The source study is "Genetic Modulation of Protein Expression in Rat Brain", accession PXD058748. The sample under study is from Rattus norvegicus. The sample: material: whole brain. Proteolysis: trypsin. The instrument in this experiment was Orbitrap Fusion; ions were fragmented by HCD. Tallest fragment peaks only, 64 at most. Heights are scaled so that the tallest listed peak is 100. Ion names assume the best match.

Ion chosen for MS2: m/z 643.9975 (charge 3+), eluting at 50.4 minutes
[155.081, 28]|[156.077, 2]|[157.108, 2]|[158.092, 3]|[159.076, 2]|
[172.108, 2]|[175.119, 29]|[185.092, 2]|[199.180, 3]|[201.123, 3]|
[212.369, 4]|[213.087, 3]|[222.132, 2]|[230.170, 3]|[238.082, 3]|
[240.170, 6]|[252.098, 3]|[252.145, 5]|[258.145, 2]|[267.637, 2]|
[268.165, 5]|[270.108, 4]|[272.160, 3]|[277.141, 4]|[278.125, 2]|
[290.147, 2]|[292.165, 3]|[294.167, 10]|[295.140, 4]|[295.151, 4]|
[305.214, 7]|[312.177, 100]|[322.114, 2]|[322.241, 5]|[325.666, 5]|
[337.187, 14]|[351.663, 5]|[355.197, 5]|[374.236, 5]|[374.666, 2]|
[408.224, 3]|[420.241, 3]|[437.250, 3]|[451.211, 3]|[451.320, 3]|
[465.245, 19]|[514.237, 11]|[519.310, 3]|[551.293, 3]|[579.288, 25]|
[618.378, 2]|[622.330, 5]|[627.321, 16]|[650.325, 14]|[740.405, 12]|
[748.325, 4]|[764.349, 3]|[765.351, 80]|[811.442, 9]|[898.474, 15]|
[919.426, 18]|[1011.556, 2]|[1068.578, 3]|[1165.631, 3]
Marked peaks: 155.081 -> internal-PG, 157.108 -> y1-H2O+, 158.092 -> y1-NH3+, 159.076 -> internal-SA, 175.119 -> y1+, 185.092 -> internal-DP-CO, 201.123 -> internal-LS, 213.087 -> internal-DP, 258.145 -> internal-GLS, 268.165 -> internal-PGL, 270.108 -> internal-DPG, 272.160 -> internal-LSA, 294.167 -> y2-H2O+, 295.151 -> y2-NH3+, 305.214 -> whole tag, 312.177 -> y2+, 355.197 -> internal-PGLS, 437.250 -> a1+, 465.245 -> b1+, 514.237 -> y4+, 551.293 -> a2+, 579.288 -> b2+, 622.330 -> a3+, 627.321 -> y5+, 650.325 -> b3+, 740.405 -> y6+, 748.325 -> b4-NH3+, 765.351 -> b4+, 811.442 -> y7+, 898.474 -> y8+, 919.426 -> b6+, 1011.556 -> y9+, 1068.578 -> y10+, 1165.631 -> y11+
ID: (+304.21)-C(+57.02)NADPGLSALLSDHR (confident)
PTMs: a TMTpro tag on the N-terminus and carbamidomethylation on C1 | Formula: C74[13C]7H133N23[15N]2O27S | Explained intensity: 81% | Bond coverage: 13 of 14 | From protein: Hemopexin (Hpx, P20059) | Protein positions: 255-269 | Protein's organism: Rattus norvegicus